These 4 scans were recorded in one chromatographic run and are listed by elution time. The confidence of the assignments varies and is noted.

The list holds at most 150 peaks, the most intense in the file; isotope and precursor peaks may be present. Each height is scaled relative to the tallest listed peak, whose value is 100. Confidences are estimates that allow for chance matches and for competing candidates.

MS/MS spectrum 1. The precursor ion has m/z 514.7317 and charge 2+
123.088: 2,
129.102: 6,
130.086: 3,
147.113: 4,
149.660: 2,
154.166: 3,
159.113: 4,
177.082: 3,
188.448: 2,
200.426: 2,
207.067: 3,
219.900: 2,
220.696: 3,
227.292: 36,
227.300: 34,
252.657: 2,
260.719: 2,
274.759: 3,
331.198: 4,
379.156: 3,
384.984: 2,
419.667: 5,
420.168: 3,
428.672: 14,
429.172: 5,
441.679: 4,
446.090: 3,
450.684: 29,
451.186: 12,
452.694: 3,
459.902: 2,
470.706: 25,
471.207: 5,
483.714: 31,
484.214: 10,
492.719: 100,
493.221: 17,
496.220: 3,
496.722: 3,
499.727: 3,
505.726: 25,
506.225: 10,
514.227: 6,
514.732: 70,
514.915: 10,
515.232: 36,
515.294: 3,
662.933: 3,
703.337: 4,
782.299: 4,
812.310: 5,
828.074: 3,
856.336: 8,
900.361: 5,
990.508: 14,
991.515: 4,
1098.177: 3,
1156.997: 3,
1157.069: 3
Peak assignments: none
Candidates: not identified

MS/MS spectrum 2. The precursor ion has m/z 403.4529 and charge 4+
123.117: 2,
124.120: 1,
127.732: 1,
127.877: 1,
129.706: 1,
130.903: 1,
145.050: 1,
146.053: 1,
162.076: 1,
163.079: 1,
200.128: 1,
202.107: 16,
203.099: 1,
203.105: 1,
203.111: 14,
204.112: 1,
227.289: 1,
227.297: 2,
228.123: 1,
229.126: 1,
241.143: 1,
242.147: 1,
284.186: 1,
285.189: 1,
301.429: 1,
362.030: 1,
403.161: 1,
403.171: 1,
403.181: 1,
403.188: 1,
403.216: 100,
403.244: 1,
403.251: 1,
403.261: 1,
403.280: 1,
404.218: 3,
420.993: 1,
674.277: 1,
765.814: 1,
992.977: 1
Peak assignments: none
Candidates: unassigned

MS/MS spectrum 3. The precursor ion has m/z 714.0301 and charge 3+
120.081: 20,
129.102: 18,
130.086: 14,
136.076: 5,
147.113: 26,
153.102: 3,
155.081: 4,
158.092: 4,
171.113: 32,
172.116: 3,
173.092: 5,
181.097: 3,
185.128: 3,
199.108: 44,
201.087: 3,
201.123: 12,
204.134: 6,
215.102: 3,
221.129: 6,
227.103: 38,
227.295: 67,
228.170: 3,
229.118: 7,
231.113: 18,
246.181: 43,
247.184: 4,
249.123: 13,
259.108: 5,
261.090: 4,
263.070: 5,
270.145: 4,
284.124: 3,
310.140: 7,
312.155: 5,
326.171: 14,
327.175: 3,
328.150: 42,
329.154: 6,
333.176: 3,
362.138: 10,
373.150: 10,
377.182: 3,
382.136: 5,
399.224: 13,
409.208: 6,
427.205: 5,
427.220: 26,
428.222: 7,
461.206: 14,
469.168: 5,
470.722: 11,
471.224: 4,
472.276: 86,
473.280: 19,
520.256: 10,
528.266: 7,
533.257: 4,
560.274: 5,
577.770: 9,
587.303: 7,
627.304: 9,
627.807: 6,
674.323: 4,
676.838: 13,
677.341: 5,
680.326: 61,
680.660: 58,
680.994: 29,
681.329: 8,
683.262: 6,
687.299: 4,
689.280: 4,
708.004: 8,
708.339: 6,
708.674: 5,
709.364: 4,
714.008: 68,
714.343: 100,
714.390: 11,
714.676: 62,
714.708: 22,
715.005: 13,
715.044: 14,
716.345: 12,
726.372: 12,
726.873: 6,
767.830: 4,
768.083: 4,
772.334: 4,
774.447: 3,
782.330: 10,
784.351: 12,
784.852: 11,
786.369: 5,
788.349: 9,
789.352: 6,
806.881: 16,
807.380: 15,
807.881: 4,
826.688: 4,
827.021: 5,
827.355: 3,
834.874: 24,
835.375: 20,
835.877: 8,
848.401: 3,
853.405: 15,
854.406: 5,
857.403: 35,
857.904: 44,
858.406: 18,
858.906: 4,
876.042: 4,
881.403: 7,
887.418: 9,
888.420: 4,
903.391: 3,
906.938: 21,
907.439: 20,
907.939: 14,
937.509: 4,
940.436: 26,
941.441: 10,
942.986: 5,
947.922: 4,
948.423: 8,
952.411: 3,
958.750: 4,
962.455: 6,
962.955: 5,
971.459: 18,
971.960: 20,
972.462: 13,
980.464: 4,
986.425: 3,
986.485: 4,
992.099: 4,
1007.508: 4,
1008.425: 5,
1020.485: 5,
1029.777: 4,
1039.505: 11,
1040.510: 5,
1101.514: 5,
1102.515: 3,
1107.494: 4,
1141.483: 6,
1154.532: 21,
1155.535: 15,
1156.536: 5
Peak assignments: none
Candidates: unassigned

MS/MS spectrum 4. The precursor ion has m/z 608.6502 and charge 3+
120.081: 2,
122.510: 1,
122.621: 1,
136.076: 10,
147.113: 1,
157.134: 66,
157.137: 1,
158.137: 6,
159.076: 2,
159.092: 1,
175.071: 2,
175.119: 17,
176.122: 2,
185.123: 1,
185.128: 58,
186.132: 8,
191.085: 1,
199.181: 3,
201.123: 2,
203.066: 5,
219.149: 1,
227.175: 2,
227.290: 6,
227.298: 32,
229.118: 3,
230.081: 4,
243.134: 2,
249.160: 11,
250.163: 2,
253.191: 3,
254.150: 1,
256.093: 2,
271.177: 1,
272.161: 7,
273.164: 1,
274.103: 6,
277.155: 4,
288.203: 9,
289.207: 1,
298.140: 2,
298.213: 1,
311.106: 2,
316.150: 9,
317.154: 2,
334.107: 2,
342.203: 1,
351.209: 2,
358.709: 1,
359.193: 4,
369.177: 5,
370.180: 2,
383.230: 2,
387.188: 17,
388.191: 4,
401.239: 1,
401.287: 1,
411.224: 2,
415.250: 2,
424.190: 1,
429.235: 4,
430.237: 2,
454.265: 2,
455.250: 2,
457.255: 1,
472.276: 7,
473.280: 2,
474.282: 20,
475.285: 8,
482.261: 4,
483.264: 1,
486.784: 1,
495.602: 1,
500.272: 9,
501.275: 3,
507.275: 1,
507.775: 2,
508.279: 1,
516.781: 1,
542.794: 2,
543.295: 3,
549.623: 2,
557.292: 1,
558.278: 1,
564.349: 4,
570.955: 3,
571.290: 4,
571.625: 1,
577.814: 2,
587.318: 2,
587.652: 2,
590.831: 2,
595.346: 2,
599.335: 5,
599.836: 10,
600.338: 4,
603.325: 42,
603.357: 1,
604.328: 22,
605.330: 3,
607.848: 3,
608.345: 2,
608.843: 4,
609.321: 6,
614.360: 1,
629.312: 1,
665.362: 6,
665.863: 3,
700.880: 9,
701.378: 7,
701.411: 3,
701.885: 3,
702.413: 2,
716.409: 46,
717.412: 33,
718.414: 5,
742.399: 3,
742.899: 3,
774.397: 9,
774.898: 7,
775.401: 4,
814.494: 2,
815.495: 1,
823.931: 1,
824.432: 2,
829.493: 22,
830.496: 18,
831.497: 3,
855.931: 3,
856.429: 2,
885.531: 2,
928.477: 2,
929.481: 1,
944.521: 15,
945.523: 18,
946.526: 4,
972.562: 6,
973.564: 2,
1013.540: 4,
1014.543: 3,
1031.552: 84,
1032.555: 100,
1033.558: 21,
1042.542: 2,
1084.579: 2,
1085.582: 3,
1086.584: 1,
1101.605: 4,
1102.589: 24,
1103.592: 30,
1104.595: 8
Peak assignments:
| m/z | ion |
|---|---|
| 175.119 | y1 +R |
| 288.203 | y2 +L |
| 401.287 | y3 +I |
| 564.349 | y4 +Y |
| 701.411 | y5 +H |
| 351.209 | y5++ |
| 814.494 | y6 +L |
| 885.531 | y7 +A |
| 972.562 | y8 +S |
| 486.784 | y8++ |
| 1101.605 | y9 +E |
| 665.362 | y11++ +DL |
| 700.880 | y12++ +A |
| 774.397 | y13++ +M(ox) |
| 855.931 | y14++ +Y |
| 570.955 | y14+++ |
| 277.155 | b2 +IY |
| 424.190 | b3 +M(ox) |
| 271.177 | y2-NH3 |
| 1084.579 | y9-NH3 |
| 542.794 | y9-NH3++ |
| 599.335 | y10-NH3++ |
| 823.931 | y14-CH4SO++ |
| 249.160 | a2 |
| 587.318 | precursor-CH4SO+++ |
| 136.076 | immonium Y |
| 176.122 | y1 iso1 |
| 250.163 | a2 iso1 |
| 289.207 | y2 iso1 |
| 571.290 | y14+++ iso1 |
| 571.625 | y14+++ iso2 |
| 587.652 | precursor-CH4SO+++ iso1 |
| 665.863 | y11++ iso1 |
| 701.378 | y12++ iso1 |
| 701.885 | y12++ iso2 |
| 702.413 | y5 iso1 |
| 774.898 | y13++ iso1 |
| 775.401 | y13++ iso2 |
| 815.495 | y6 iso1 |
| 824.432 | y14-CH4SO++ iso1 |
| 856.429 | y14++ iso1 |
| 973.564 | y8 iso1 |
Candidates:
1. IYM(ox)ADLESALHYILR (prob. 90%)
Calculated mass: 1822.9288 Da; Cleavages seen: 13 of 14; Protein: Sulfhydryl oxidase 1 (QSOX1, O00391); Species: Homo sapiens; Residues whose order the peaks leave open: D5-L6
Further peaks fit a co-eluting peptide: LASDLLEWIR, charge 2, m/z 608.34; its peaks: b2 185.128, b3 272.161, b4 387.188, y3 474.282, b5 500.272, y4 603.325, y5 716.409, b7 742.399, y6 829.493, b8 928.477, y7 944.521, y8 1031.552, y9 1102.589

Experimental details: Organism(s): Homo sapiens. Digestion was done with trypsin. Acquisition: HCD on Orbitrap Exploris 480.